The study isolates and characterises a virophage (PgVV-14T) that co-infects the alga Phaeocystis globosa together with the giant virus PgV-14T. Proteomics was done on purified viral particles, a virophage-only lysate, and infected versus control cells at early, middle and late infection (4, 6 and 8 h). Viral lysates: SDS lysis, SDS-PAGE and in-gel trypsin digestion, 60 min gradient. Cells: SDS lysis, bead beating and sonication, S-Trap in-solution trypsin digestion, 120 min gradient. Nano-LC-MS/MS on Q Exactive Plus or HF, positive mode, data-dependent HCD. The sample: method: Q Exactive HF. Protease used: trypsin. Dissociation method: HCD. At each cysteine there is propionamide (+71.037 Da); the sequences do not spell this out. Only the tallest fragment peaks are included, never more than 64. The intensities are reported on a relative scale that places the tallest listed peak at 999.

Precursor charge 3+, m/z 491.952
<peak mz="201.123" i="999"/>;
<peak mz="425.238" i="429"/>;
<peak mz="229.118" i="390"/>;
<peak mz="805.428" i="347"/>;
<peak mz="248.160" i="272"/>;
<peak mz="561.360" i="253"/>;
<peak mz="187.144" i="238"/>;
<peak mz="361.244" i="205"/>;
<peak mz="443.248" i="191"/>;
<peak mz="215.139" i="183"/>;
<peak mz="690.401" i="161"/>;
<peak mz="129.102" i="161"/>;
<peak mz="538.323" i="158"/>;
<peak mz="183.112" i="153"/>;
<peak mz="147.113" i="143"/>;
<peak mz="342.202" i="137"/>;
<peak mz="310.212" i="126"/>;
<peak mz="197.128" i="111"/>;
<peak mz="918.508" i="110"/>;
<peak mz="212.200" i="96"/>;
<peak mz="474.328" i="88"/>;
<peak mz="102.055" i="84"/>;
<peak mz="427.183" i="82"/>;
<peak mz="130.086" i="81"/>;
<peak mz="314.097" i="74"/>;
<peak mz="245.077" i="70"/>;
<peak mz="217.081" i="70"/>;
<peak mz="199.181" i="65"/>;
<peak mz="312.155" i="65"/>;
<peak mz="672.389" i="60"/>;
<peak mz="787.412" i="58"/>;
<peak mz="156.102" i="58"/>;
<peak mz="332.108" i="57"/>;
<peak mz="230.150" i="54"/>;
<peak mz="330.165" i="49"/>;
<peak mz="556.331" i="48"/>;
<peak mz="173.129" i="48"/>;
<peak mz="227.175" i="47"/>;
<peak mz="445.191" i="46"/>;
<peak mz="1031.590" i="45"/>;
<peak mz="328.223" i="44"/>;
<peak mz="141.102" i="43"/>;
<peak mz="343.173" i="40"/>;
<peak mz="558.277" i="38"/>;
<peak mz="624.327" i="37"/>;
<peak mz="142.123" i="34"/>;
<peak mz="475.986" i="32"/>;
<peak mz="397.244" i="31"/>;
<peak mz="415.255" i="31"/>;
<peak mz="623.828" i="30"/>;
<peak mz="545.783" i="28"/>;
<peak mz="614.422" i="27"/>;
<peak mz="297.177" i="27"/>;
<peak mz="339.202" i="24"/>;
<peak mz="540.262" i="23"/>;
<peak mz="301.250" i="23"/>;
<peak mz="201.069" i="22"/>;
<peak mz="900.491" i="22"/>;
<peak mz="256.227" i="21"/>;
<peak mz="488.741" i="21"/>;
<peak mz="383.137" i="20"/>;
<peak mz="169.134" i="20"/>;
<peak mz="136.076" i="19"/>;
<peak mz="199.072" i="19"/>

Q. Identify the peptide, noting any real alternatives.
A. DILTLLDESLITK (confidence 0.99)

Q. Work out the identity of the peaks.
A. 147.113 (y1) | 248.160 (y2) | 361.244 (y3) | 474.328 (y4) | 561.360 (y5) | 690.401 (y6) | 805.428 (y7) | 918.508 (y8) | 1031.590 (y9) | 229.118 (b2) | 342.202 (b3) | 443.248 (b4) | 556.331 (b5) | 129.102 (y1-H2O) | 130.086 (y1-NH3) | 230.150 (y2-H2O) | 672.389 (y6-H2O) | 787.412 (y7-H2O) | 425.238 (b4-H2O) | 538.323 (b5-H2O) | 201.123 (a2) | 415.255 (a4) | 187.144 (internal-LT-CO) | 197.128 (internal-LT-H2O) | 199.072 (internal-ES-H2O) | 199.181 (internal-IL-CO) | 215.139 (internal-LT) | 217.081 (internal-ES) | 227.175 (internal-IL) | 245.077 (internal-DE) | 310.212 (internal-ILT-H2O) | 312.155 (internal-ESL-H2O) | 314.097 (internal-DES-H2O) | 328.223 (internal-ILT) | 330.165 (internal-ESL) | 332.108 (internal-DES) | 445.191 (internal-LDES) | 102.055 (E immonium)

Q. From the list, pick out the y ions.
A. y1, y2, y3, y4, y5, y6, y7, y8 and y9.

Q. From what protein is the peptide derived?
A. 14-3-3 domain-containing protein (PANT1444_LOCUS8585, A0A7S0HLR5, Phaeocystis antarctica), residues 91 to 103.